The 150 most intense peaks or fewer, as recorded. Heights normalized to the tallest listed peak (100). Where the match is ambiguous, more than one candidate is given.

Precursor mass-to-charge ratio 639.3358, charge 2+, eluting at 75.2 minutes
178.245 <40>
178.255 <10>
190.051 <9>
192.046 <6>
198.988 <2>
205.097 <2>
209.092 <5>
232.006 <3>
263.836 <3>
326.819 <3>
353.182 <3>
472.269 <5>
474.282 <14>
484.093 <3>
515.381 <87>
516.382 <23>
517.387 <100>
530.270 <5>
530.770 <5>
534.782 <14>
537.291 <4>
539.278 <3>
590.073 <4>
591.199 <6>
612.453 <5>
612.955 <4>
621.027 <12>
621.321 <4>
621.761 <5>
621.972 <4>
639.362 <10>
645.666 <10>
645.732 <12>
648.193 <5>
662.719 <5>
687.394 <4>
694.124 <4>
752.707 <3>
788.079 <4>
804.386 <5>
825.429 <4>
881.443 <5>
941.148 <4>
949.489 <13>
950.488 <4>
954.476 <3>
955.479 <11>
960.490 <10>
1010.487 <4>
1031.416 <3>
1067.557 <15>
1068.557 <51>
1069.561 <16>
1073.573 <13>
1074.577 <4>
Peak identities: 205.097 y1 | 474.282 y3 | 687.394 y5 | 949.489 y7 | 539.278 y8^2 | 804.386 b7 | 960.490 b8 | 1073.573 b9 | 537.291 b9^2 | 530.270 y8-H2O^2 | 530.770 y8-H2O^2+i | 950.488 y7+i | 1074.577 b9+i
Peptide: VTQFDNVRLW
Certainty: 90%
Not ruled out: none
Elemental formula: C59H88N16O16 | Monoisotopic mass: 1276.6564 Da | Share of listed intensity explained: 14% | Bond coverage: 6 of 9 | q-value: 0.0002 | Taxon: Homo sapiens | Precursor neutral mass: 1276.657 Da

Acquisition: Species: Homo sapiens. Immunopeptidome study searching for HLA class I ligands derived from upstream open reading frames (uORFs) in malignant and benign tissues to find tumor-associated antigens. This deposit holds only benign CD34-enriched hematopoietic progenitor cells from five donors, each measured in 3 to 5 technical replicate injections. Sample details: material: CD34-enriched hematopoietic progenitor cells from mobilized blood; clinical group: benign (no hematological malignancy); extract: HLA class I peptides (W6/32 immunoaffinity); method: nano-LC-MS/MS, Orbitrap Fusion Lumos, CID, positive. The spectra come from peptides that were not subjected to protease digestion. Ion dissociation was performed by CID.